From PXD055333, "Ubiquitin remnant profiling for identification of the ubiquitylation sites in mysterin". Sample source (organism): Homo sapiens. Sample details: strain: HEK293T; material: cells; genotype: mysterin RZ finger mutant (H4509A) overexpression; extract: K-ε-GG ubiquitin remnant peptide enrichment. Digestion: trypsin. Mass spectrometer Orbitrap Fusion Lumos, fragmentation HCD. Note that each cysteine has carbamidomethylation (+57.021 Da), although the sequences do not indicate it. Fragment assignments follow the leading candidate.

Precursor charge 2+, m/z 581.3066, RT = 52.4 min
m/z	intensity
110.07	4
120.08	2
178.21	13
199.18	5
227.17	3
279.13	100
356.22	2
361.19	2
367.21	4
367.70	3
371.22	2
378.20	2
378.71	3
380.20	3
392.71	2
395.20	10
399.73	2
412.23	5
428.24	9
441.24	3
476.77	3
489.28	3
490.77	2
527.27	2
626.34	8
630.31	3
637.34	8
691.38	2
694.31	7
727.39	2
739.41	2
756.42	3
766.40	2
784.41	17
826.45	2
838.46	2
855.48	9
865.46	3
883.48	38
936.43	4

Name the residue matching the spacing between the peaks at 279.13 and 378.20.
A residue mass of 99.07, that of valine (V), matches the observed gap of 99.07.

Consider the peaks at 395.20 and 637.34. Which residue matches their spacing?
A difference of 242.14 is observed; it matches lysine (K) with a diglycine remnant of ubiquitin, residue mass 242.14.

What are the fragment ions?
{"imm H": 110.07, "imm F": 120.08, "y2": 279.13, "a4": 367.21, "y3": 378.20, "internal-HK[GG]": 380.20, "b6++": 392.71, "b4": 395.20, "internal-K[GG]FV": 489.28, "b8++": 490.77, "internal-HK[GG]F": 527.27, "internal-HK[GG]FV": 626.34, "b5": 637.34, "a6": 756.42, "b6-H2O": 766.40, "b6": 784.41, "a7": 855.48, "b7-H2O": 865.46, "b7": 883.48}

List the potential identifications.
GSIHK[GG]FVPY, 0.99

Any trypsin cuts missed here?
Zero missed sites.

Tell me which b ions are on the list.
b4, b5, b6, b7 and b8.